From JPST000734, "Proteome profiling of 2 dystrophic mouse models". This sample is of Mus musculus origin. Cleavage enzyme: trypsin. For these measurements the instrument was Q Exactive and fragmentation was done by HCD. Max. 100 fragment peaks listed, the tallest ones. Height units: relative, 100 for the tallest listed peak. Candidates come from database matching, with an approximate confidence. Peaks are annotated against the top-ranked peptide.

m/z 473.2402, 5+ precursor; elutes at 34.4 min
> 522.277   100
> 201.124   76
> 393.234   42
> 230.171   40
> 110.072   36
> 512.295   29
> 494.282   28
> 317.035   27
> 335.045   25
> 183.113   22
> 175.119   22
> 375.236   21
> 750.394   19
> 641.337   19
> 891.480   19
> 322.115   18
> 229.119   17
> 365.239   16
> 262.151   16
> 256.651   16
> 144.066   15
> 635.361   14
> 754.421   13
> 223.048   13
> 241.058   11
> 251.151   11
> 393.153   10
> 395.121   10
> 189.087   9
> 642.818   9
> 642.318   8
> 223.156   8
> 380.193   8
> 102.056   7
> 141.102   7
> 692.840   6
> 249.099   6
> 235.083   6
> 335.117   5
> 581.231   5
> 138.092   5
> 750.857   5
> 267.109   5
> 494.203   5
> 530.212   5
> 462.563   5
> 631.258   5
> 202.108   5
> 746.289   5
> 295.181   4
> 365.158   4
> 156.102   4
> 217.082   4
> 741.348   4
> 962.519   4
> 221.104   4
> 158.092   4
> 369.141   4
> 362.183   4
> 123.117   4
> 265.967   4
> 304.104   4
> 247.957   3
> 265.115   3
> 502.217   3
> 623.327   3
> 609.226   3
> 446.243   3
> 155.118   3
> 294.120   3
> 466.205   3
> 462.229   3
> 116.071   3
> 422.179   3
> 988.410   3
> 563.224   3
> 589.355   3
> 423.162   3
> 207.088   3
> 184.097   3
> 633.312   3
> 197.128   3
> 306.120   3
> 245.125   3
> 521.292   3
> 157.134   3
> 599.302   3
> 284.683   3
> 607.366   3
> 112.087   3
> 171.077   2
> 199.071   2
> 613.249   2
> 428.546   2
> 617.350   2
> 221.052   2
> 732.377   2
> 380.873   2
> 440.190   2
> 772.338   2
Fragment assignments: 522.277 (b2), 201.124 (internal-IS), 393.234 (b1), 230.171 (intact tag), 110.072 (imm H), 512.295 (y4), 494.282 (a2), 183.113 (internal-IS-H2O), 175.119 (y1), 375.236 (y3), 750.394 (b4), 641.337 (y5), 891.480 (y7), 322.115 (internal-SD[Dehydrated]H), 229.119 (internal-ID), 365.239 (a1), 262.151 (y2), 256.651 (y4^2+), 635.361 (b3), 754.421 (y6), 251.151 (internal-HL), 393.153 (internal-SD[Dehydrated]HA), 189.087 (internal-TS), 642.818 (y11^2+ 13C), 642.318 (y11^2+), 223.156 (internal-HL-CO), 380.193 (internal-HLE), 102.056 (imm E), 692.840 (y12^2+), 249.099 (internal-EH-H2O), 235.083 (internal-D[Dehydrated]H), 267.109 (internal-EH), 462.563 (y12^3+ 13C), 217.082 (internal-DT), 741.348 (y13-H2O^2+), 962.519 (y8), 158.092 (y1-NH3), 362.183 (internal-HLE-H2O), 304.104 (internal-SD[Dehydrated]H-H2O), 623.327 (y5-H2O), 446.243 (y7^2+), 462.229 (y12^3+), 423.162 (internal-TSD[Dehydrated]H), 207.088 (internal-D[Dehydrated]H-CO), 633.312 (y11-H2O^2+), 306.120 (internal-D[Dehydrated]HA), 245.125 (y2-NH3), 607.366 (a3), 112.087 (imm R-NH3), 171.077 (internal-TS-H2O), 199.071 (internal-DT-H2O), 428.546 (y11^3+), 617.350 (b3-H2O), 732.377 (b4-H2O)
Proposed peptides:
- [TMT6plex]-YEIDLDTSD[Dehydrated]HAHLEHISR	0.70
- [TMT6plex]-YEIDLDTS[Dehydrated]DHAHLEHISR	0.20
Localization is not certain.
Species: Mus musculus; Observed mass: 2361.165 Da